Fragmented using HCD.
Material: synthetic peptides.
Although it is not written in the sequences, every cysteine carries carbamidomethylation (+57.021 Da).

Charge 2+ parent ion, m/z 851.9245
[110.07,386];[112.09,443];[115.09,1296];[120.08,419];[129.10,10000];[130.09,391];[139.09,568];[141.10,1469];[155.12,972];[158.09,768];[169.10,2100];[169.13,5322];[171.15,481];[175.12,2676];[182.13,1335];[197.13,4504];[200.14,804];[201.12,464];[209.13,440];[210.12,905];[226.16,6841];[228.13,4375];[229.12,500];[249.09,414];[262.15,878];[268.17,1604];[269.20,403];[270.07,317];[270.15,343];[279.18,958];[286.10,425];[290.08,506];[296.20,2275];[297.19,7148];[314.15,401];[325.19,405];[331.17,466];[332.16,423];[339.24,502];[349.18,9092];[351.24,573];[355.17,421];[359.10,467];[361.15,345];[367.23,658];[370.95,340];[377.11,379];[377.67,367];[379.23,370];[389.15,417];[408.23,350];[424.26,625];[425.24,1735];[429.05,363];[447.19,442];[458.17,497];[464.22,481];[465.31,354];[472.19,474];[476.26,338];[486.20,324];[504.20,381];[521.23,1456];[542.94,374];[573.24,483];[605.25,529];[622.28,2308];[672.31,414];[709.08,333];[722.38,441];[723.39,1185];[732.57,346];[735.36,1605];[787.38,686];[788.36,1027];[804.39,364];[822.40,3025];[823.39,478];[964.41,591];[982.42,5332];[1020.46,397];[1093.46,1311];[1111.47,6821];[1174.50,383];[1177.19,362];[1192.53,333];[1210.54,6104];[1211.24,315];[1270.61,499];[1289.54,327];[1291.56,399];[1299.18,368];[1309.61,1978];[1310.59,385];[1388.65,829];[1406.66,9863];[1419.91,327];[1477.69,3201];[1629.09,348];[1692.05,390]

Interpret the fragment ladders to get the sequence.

Taking the precursor at m/z 851.9245 with its charge of 2+, we get a neutral mass of 1701.834 Da.

y series, reading in from the C-terminus, initial value water plus a proton (19.018):
y1 175.12: +156.10 = R
y2 262.15: +87.03 = S
y3 349.18: +87.03 = S
y5 521.23: +172.05 = a gap that could be D + G
y6 622.28: +101.05 = T
y7 735.36: +113.08 = L/I
y8 822.40: +87.04 = S
y9 982.42: +160.02 = C(+57.02)
y10 1111.47: +129.05 = E
y11 1210.54: +99.07 = V
y12 1309.61: +99.07 = V
y13 1406.66: +97.05 = P
y14 1477.69: +71.03 = A
MH+ - last y ion: 225.15 = a gap that could be K + P

b series, read from the N-terminus, starting from a proton (1.007):
b2 226.16: +225.15 = a gap that could be K + P
b3 297.19: +71.03 = A

Result: {225.15}APVVECSLT{172.05}SSR, incomplete where a mass is shown. Any L could be I.

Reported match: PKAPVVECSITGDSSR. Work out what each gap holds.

225.15 Da is PK, whose residues add up to 225.148.
172.05 Da is GD, whose residues add up to 172.048.
The whole peptide comes to 1701.836 Da, against 1701.834 measured.

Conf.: 99%
Identified fragments: 175.12 y(1), 262.15 y(2), 349.18 y(3), 521.23 y(5), 622.28 y(6), 735.36 y(7), 822.40 y(8), 982.42 y(9), 1111.47 y(10), 1210.54 y(11), 1309.61 y(12), 1406.66 y(13), 1477.69 y(14), 226.16 b(2), 297.19 b(3), 158.09 y(1)-NH3, 331.17 y(3)-H2O, 332.16 y(3)-NH3, 447.19 y(4)-NH3, 504.20 y(5)-NH3, 605.25 y(6)-NH3, 964.41 y(9)-H2O, 1093.46 y(10)-H2O, 1192.53 y(11)-H2O, 1388.65 y(13)-H2O, 209.13 b(2)-NH3, 279.18 b(3)-H2O, 269.20 a(3), 141.10 int AP-CO, 169.10 int AP, 169.13 int PV-CO, 197.13 int PV, 200.14 int KA, 201.12 int SI, 229.12 int VE, 268.17 int APV, 290.08 int EC, 296.20 int PVV, 359.10 int ECS-H2O, 367.23 int APVV, 377.11 int ECS, 389.15 int VEC, 425.24 int PVVE, 112.09 immonium R-NH3